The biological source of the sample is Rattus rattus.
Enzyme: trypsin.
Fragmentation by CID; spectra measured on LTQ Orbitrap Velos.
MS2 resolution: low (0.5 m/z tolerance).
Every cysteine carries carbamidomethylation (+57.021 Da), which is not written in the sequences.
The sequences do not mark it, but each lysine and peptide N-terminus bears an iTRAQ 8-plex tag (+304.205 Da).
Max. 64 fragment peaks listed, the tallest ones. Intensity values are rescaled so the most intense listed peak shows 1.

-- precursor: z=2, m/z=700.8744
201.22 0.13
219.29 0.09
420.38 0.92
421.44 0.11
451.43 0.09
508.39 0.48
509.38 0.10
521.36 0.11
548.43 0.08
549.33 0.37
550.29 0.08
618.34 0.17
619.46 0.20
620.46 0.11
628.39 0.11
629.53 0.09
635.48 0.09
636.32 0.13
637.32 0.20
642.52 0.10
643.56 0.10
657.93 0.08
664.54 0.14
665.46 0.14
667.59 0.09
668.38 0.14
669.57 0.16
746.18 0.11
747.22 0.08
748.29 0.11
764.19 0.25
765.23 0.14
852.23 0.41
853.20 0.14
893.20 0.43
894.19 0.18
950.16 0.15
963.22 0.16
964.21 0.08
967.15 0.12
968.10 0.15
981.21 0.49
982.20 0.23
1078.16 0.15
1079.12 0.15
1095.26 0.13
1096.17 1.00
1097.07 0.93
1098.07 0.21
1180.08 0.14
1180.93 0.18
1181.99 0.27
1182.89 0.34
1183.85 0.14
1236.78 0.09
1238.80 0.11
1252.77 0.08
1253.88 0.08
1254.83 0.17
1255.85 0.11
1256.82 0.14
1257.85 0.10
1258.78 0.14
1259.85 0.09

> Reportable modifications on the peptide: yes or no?
The answer is no.

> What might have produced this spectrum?
DESQEGK
Certainty: confident, 99%

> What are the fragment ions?
y2 (508.39) | y3 (637.32) | y5 (852.23) | y6 (981.21) | b2 (549.33) | b3 (636.32) | b4 (764.19) | b5 (893.20) | b6 (950.16) | y4-NH3 (748.29) | b4-H2O (746.18) | y2 M+1 (509.38) | b2 M+1 (550.29) | y5 M+1 (853.20) | b5 M+1 (894.19) | y6 M+1 (982.20)

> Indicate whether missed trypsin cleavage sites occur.
No, none.

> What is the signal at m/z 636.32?
m/z 636.32: b3, the first 3 residues (DES), charge 1+.